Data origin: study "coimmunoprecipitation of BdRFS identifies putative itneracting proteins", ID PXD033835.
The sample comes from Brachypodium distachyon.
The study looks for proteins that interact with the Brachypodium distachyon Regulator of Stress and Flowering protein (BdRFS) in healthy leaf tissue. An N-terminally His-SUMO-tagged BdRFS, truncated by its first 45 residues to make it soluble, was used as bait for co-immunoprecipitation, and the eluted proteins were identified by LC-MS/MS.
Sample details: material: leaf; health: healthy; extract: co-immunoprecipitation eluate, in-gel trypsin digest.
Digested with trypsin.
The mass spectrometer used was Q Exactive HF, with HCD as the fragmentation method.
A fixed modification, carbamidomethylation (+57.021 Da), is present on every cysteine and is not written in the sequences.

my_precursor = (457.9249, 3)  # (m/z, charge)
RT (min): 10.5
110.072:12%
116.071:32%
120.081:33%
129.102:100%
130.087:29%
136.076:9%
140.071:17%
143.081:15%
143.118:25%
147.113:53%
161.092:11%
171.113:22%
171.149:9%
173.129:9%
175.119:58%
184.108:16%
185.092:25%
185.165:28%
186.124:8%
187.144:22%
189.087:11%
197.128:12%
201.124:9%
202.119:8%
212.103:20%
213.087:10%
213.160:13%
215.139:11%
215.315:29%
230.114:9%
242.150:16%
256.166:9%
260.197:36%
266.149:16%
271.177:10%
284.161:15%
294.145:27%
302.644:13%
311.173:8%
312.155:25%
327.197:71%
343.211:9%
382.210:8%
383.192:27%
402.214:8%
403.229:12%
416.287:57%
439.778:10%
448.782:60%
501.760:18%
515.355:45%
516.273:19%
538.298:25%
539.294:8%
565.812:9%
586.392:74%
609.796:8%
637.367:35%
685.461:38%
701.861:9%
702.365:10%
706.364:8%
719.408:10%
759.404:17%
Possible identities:
1. AGLVSGKDQIIDR - fairly confident
Modified residues: none | Theoretical neutral mass: 1370.7518 Da | Mass error: +0.8 ppm | Share of listed intensity explained: 10% | Bonds covered: 5 of 12 | Observed mass: 1370.753 Da | Order not fixed by the main ion series: A1-L3, S5-K7, D8-I10, I11-D12
Marked peaks: y1 at 175.119, y9(2+) at 516.273, y6 at 759.404, b3 at 242.150, y3 at 403.229, y10(2+) at 565.812, y3(2+) at 202.119